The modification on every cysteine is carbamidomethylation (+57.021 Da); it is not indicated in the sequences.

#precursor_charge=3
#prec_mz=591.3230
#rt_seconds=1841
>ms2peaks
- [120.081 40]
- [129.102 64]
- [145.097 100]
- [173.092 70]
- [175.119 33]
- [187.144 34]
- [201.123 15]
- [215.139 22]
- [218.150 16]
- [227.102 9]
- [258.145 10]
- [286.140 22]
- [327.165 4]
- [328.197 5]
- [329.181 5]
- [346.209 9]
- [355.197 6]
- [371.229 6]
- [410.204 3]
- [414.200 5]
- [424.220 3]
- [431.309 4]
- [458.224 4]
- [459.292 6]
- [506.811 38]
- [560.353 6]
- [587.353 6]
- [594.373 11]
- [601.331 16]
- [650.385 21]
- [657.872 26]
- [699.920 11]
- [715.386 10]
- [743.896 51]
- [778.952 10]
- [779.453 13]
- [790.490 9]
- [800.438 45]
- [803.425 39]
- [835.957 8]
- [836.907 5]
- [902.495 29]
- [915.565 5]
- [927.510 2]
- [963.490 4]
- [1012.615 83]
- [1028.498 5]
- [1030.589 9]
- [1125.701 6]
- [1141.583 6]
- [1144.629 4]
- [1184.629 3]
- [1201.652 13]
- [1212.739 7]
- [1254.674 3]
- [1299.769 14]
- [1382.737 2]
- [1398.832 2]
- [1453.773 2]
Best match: TALGDIGNKVSEQLQAK (prob. 99%)
PTMs: none | Precursor mass error: -0.2 ppm | Share of listed intensity explained: 57% | Cleavages seen: 14 of 16 | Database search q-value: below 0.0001 | Source protein: G2/mitotic-specific cyclin-B1 (CCNB1, P14635) | Species: Homo sapiens | Precursor neutral mass: 1770.947 Da | Order taken from the database: S11-E12, A16-K17
Ion assignments:
y2: 218.150
y3: 346.209
y4: 459.292
y5: 587.353
y7: 803.425
y8: 902.495
y9: 1030.589
y10: 1144.629
y11: 1201.652
y11(2+): 601.331
y12(2+): 657.872
y13(2+): 715.386
y14(2+): 743.896
y15(2+): 800.438
y16(2+): 835.957
b2: 173.092
b5: 458.224
y1-H2O: 129.102
y2-NH3: 201.123
y3-H2O: 328.197
y3-NH3: 329.181
y11-NH3: 1184.629
a2: 145.097
int. LGD: 286.140

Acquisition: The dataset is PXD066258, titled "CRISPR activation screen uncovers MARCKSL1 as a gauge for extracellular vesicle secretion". The sample was sourced from Homo sapiens. Enzymatic digestion was performed using trypsin. Fragmentation mode: HCD.